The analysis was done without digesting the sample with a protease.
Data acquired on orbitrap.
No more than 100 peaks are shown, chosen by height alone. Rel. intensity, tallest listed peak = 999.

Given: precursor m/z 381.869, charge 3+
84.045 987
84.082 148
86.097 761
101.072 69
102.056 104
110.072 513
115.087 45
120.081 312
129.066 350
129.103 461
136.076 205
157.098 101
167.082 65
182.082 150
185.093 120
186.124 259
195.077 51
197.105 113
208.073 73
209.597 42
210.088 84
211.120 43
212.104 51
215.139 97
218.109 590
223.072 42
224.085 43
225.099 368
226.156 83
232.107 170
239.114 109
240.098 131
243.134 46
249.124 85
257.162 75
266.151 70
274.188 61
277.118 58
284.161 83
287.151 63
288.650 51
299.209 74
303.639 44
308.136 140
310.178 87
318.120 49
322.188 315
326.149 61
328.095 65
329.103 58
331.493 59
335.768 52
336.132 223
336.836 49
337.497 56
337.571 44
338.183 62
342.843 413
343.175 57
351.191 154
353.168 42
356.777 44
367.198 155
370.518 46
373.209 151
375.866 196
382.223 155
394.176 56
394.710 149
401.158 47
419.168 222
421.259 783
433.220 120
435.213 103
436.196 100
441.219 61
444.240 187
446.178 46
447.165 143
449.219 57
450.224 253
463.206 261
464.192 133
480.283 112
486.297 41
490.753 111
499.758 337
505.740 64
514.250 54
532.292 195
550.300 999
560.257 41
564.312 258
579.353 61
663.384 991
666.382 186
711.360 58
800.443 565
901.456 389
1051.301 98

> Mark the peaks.
274.188: y_2, 421.259: y_3, 550.300: y_4, 663.384: y_5, 800.443: y_6, 444.240: y_7++, 257.162: y_2-NH3, 532.292: y_4-H2O, 499.758: y_8-NH3++, 239.114: b_2-H2O, 240.098: b_2-NH3, 326.149: b_3-H2O, 463.206: b_4-H2O, 464.192: b_4-NH3, 232.107: b_4-H2O++, 288.650: b_5-H2O++, 353.168: b_6-H2O++, 101.072: a_1, 375.866: p-H2O+++, 197.105: int(SH-CO), 215.139: int(LE-CO), 225.099: int(SH), 243.134: int(LE), 249.124: int(EF-CO), 277.118: int(EF), 338.183: int(SHL), 433.220: int(EFR), 84.045: immonium E-H2O, 86.097: immonium L/I, 102.056: immonium E, 110.072: immonium H, 120.081: immonium F

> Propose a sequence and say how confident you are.
* QQSHLEFRV (confidence 99%)

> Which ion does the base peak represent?
The peak at m/z 550.300 is y_4: the last 4 residues (EFRV), charge 1+.

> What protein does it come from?
Vitamin K-dependent protein S (PROS1, P07225), residues 571 to 579.

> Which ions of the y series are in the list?
y2, y3, y4, y5, y6 and y7.